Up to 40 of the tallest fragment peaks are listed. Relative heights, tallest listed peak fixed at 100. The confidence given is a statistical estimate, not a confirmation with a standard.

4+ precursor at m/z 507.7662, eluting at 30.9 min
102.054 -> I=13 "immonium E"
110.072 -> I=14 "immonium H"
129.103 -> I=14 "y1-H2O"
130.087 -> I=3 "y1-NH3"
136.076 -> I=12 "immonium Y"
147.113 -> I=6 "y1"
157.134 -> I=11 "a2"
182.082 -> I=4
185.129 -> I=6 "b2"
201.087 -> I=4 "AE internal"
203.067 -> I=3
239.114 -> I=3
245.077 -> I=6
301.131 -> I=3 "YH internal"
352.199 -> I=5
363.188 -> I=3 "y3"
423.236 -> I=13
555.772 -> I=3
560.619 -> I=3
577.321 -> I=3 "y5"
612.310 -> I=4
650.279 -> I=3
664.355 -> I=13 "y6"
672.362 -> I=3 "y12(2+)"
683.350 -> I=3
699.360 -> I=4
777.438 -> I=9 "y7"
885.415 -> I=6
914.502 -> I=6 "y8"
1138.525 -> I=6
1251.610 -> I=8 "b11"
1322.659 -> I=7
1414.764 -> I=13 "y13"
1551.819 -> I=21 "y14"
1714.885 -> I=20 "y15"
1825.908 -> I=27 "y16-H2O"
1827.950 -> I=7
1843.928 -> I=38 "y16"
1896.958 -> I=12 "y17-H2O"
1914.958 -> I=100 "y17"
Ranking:
* LAEYHAKATEHLSTLSEK - high, 99%
Calculated mass: 2027.0324 Da
Matched intensity: 82%
Protein match: Apolipoprotein A-I (APOA1, P02647)
Stretches of unproven order: K7-E10, T14-L15, S16-E17

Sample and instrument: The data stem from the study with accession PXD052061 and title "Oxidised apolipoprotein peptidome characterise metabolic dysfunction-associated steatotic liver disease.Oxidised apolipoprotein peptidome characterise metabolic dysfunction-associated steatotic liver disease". Species: Homo sapiens. The sample: material: serum. The peptides under study were measured in the absence of a protease digestion step. The instrument was Q Exactive.